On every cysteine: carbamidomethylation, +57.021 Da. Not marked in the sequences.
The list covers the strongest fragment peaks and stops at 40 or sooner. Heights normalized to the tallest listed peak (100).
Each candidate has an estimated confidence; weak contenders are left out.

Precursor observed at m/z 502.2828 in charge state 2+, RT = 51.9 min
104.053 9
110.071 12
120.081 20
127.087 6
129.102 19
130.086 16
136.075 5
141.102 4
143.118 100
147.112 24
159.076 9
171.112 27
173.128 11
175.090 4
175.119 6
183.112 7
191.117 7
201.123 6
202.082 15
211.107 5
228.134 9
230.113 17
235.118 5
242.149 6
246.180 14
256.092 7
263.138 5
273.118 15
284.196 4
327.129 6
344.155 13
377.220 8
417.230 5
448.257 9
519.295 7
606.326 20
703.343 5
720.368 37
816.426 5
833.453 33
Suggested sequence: GILNSAAMVK
Confidence in the match: very strong, 99%
Modified residues: none | Chemical formula: C43H78N12O13S | Monoisotopic mass: 1002.5532 Da | Intensity explained: 77% | Cleavages seen: 8 of 9 | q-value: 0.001 | Precursor neutral mass: 1002.551 Da | Order taken from the database: G1-I2
Peak assignments:
147.112,y1 +K
246.180,y2 +V
377.220,y3 +M
448.257,y4 +A
519.295,y5 +A
606.326,y6 +S
720.368,y7 +N
833.453,y8 +L
417.230,y8++
171.112,b2 +GI
284.196,b3 +L
129.102,y1-H2O
130.086,y1-NH3
703.343,y7-NH3
816.426,y8-NH3
143.118,a2
159.076,SA internal
202.082,NS internal
228.134,LN internal
230.113,SAA internal
273.118,NSA internal
344.155,NSAA internal
104.053,M immonium

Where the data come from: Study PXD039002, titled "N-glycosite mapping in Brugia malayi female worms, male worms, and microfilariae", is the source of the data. Source organism: Brugia malayi. Conditions of this sample: material: microfilariae; time: microfilariae; treatment: PNGase F deglycosylation in 18O water; extract: total tryptic peptides (no enrichment). Proteins were cut into peptides with trypsin. Acquisition: HCD on Q Exactive.